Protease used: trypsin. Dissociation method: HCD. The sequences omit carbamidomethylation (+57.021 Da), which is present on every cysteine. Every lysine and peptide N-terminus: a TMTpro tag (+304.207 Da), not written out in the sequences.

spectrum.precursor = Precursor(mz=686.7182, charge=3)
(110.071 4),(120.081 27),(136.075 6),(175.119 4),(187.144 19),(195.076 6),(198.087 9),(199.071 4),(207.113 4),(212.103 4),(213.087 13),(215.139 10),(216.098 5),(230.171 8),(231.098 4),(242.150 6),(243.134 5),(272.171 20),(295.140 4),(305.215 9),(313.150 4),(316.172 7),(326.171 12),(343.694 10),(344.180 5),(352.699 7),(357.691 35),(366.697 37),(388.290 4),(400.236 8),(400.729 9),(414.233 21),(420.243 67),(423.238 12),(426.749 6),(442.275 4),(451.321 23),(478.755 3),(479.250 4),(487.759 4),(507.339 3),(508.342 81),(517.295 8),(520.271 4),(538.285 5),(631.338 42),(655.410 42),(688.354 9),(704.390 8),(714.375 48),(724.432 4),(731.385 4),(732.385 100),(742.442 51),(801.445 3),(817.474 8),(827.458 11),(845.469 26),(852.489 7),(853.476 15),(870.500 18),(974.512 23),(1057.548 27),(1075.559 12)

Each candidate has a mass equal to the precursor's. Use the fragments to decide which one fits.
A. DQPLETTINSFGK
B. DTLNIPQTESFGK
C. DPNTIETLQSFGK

The answer is DPNTIETLQSFGK, option C. b and y ions that find a matching peak: 5 for A, 5 for B and 12 for C.

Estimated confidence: very strong, 99%
Labelled peaks: y1 +K (451.321) | y2 +G (508.342) | y3 +F (655.410) | y4 +S (742.442) | y5 +Q (870.500) | b1 +D (420.243) | b2 +P (517.295) | b3 +N (631.338) | b4 +T (732.385) | b5 +I (845.469) | b6 +E (974.512) | b7 +T (1075.559) | y4-H2O (724.432) | y5-H2O (852.489) | y5-NH3 (853.476) | y5-H2O(2+) (426.749) | b4-H2O (714.375) | b5-H2O (827.458) | b7-H2O (1057.548) | a4 (704.390) | a5 (817.474) | TI-CO internal (187.144) | NT-H2O internal (198.087) | PN internal (212.103) | ET-H2O internal (213.087) | TI internal (215.139) | NT internal (216.098) | ET internal (231.098) | LQ internal (242.150) | IE internal (243.134) | PNT-H2O internal (295.140) | PNT internal (313.150) | TIE-H2O internal (326.171) | TIE internal (344.180) | F immonium (120.081) | tag ion (305.215)